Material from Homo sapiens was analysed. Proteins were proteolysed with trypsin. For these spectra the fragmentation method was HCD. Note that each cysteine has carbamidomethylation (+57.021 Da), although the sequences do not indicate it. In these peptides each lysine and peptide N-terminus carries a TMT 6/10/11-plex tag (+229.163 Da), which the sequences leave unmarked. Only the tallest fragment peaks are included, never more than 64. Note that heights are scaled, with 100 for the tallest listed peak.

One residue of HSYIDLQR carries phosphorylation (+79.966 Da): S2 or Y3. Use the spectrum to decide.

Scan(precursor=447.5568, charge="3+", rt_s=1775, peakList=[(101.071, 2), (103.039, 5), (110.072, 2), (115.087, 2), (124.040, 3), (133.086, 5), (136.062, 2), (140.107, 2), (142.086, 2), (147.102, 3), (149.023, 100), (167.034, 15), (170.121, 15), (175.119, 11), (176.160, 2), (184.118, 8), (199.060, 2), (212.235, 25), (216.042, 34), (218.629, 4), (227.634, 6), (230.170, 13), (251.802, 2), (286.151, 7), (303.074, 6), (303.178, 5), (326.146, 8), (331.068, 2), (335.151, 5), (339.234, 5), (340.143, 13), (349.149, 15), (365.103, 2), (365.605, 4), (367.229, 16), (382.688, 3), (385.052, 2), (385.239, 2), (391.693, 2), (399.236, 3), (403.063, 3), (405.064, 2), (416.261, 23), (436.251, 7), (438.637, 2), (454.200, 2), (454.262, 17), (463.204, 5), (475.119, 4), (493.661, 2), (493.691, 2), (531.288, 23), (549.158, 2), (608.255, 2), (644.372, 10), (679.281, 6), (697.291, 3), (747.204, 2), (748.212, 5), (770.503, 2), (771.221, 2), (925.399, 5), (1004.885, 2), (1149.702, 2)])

It is on Y3, making the peptide HSY(ph)IDLQR. Y3 accounts for b2^2 at 227.634 and b2 at 454.262, which S2 cannot do.

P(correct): 0.99
Labelled peaks: y1 = 175.119, y2 = 303.178, y3 = 416.261, y4 = 531.288, y5 = 644.372, b1 = 367.229, b1^2 = 184.118, b2 = 454.262, b2^2 = 227.634, b3 = 697.291, b3^2 = 349.149, b5 = 925.399, b5^2 = 463.204, y2-17 = 286.151, y3-17 = 399.236, b2-18 = 436.251, b2-18^2 = 218.629, b3-18 = 679.281, b3-18^2 = 340.143, b5-18^2 = 454.200, a1 = 339.234, immonium Q = 101.071, immonium H = 110.072, immonium Y(ph) = 216.042, intact tag = 230.170